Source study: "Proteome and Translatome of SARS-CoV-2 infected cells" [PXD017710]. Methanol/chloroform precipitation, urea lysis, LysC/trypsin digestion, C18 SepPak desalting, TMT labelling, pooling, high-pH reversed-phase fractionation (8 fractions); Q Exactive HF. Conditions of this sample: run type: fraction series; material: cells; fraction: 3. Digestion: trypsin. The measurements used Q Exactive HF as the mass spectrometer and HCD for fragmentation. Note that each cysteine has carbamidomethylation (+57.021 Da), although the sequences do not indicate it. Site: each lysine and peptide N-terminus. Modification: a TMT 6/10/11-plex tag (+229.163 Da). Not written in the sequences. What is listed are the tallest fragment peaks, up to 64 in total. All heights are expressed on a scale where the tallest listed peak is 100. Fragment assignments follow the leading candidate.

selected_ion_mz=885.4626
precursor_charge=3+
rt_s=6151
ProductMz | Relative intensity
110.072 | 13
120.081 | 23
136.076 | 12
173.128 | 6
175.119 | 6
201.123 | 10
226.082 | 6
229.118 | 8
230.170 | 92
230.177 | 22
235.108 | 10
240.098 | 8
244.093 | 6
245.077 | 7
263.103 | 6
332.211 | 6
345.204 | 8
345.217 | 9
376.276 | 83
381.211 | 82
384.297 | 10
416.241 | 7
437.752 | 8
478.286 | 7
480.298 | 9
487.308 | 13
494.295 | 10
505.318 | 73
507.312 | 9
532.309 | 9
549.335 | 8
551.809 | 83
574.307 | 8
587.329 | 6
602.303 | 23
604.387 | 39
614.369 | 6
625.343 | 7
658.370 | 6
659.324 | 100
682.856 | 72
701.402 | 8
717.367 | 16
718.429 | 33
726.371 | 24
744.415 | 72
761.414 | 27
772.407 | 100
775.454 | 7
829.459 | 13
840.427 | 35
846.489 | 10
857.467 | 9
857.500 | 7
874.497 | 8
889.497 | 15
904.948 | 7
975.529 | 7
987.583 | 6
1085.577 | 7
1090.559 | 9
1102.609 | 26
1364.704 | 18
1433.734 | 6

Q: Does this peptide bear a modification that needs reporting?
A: No reportable modification.

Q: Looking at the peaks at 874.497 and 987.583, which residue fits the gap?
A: Peak-to-peak difference 113.086; matches leucine or isoleucine (L/I), residue mass 113.084.

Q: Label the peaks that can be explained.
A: 376.276 = y1+ +K | 505.318 = y2+ +E | 604.387 = y3+ +V | 718.429 = y4+ +N | 846.489 = y5+ +Q | 975.529 = y6+ +E | 1090.559 = y7+ +D | 549.335 = b2+ +YR | 761.414 = b4+ +PD | 381.211 = b4++ | 874.497 = b5+ +L | 437.752 = b5++ | 987.583 = b6+ +I | 494.295 = b6++ | 1102.609 = b7+ +D | 551.809 = b7++ | 625.343 = b8++ +F | 1364.704 = b9+ +D | 682.856 = b9++ | 726.371 = b10++ +S | 840.427 = b12++ +LD | 904.948 = b13++ +E | 487.308 = y2-H2O+ | 701.402 = y4-NH3+ | 829.459 = y5-NH3+ | 532.309 = b2-NH3+ | 857.467 = b5-NH3+ | 1085.577 = b7-NH3+ | 1433.734 = b10-H2O+ | 717.367 = b10-H2O++ | 173.128 = int. SL-CO | 201.123 = int. SL | 229.118 = int. DL | 235.108 = int. DF-CO | 245.077 = int. DE | 263.103 = int. DF | 120.081 = immonium F | 136.076 = immonium Y | 230.170 = whole tag

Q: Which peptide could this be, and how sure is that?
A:
  YRPDLIDFDSLDEQNVEK | 0.99

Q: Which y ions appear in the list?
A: y1, y2, y3, y4, y5, y6 and y7.